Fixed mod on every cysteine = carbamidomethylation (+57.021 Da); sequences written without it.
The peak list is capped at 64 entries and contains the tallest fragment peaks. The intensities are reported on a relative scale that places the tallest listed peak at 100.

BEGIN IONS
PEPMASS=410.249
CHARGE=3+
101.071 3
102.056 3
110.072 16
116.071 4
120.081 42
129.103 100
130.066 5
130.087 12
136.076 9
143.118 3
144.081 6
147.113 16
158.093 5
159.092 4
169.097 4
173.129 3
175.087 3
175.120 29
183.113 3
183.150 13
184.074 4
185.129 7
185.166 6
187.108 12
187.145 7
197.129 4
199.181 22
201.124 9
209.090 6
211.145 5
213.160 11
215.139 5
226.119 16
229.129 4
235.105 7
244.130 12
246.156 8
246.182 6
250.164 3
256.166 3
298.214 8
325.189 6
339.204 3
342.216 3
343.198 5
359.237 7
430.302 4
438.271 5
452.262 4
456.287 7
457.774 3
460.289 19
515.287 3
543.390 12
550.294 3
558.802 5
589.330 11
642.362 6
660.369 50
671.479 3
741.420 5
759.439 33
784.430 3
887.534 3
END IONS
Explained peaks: 102.06 -> imm. E, 158.09 -> y1-NH3, 175.12 -> y1, 199.18 -> a2, 229.13 -> y2-NH3, 246.16 -> y2, 342.22 -> y3-NH3, 343.20 -> int(DKV), 359.24 -> y3, 460.29 -> y4, 589.33 -> y5, 642.36 -> y6-H2O, 660.37 -> y6, 741.42 -> y7-H2O, 759.44 -> y7, 887.53 -> y8
Putative peptide: LLDKVAETLAR
Confidence: confident
Competing matches: n/a
Calculated mass: 1227.7187 Da
Explained intensity: 33%
From protein: Vacuolar protein sorting protein Vps66 (NCU04580, Q1K657)
Position in protein: 295-305
Species: Neurospora crassa
Residues whose order the peaks leave open: L1-D3

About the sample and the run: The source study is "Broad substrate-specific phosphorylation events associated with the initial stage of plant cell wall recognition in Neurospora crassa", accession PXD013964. The material is from Neurospora crassa. Experimental condition: strain: FGSC 2489; genotype: wild type; medium: Vogel's salts, pre-grown on 2% sucrose; treatment: D-xylose; dose: 2 mM; time: 2 minute. Cleaved with trypsin. MS/MS acquired on Q Exactive.